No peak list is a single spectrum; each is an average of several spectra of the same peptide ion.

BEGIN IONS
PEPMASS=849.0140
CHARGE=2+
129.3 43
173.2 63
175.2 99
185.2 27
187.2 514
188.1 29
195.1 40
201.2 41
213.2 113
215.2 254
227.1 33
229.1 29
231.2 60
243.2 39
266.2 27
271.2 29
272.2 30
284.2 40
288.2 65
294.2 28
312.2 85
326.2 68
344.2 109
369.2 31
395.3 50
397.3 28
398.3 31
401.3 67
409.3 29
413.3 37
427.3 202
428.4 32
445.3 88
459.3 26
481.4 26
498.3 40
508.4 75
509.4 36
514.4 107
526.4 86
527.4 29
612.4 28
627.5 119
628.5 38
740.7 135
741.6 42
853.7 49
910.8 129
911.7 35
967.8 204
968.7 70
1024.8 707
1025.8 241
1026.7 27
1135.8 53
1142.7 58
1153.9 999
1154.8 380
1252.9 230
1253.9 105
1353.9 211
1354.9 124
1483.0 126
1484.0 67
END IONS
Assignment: TIETVEGGGLIILLLR 99%
PTMs: none | Molecular formula: C77H137N19O23 | Matched intensity: 82%
Labelled peaks: 175.2 = y1, 187.2 = a2, 215.2 = b2, 271.2 = y2-NH3, 288.2 = y2, 326.2 = b3-H2O, 344.2 = b3, 401.3 = y3, 427.3 = b4-H2O, 428.4 = b4-H2O M+1, 445.3 = b4, 514.4 = y4, 526.4 = b5-H2O, 627.5 = y5, 628.5 = y5 M+1, 740.7 = y6, 741.6 = y6 M+1, 853.7 = y7, 910.8 = y8, 911.7 = y8 M+1, 967.8 = y9, 968.7 = y9 M+1, 1024.8 = y10, 1025.8 = y10 M+1, 1135.8 = y11-H2O, 1153.9 = y11, 1154.8 = y11 M+1, 1252.9 = y12, 1253.9 = y12 M+1, 1353.9 = y13, 1354.9 = y13 M+1, 1483.0 = y14, 1484.0 = y14 M+1

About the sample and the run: The biological material was derived from Zea mays. Fragmentation was done with HCD. The fragment scans are low resolution (about ±0.5 m/z).